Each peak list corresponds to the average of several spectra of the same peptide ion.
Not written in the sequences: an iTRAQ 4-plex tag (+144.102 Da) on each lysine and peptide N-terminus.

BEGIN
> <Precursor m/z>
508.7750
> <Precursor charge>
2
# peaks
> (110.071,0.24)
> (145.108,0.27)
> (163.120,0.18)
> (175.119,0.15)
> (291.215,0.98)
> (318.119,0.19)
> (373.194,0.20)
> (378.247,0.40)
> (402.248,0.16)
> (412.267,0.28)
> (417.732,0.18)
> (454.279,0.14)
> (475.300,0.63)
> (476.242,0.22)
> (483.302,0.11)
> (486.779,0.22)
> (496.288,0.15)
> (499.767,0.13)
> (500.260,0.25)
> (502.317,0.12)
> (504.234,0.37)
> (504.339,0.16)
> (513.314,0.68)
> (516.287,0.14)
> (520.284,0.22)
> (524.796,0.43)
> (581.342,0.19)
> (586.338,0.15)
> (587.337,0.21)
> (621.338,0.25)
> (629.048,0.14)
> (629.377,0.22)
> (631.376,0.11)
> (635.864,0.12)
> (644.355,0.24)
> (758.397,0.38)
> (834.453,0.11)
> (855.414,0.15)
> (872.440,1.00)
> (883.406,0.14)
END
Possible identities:
#1 NNMPLQR (confident, 99%)
PTMs: only the fixed ones
Calculated monoisotopic mass: 1015.5355 Da
Explained intensity: 29%
Order not shown by the fragments: P4-Q6
Matched peaks: cleaved tag = 145.108 | y1 = 175.119 | b2 = 373.194 | a3 = 476.242 | y4-NH3 = 496.288 | prec-H2O++ = 499.767 | prec-NH3++ = 500.260 | b3 = 504.234 | y4 = 513.314 | y5 = 644.355 | y6 = 758.397

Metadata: Sample origin: Plasmodium falciparum. Peptide fragmentation: HCD.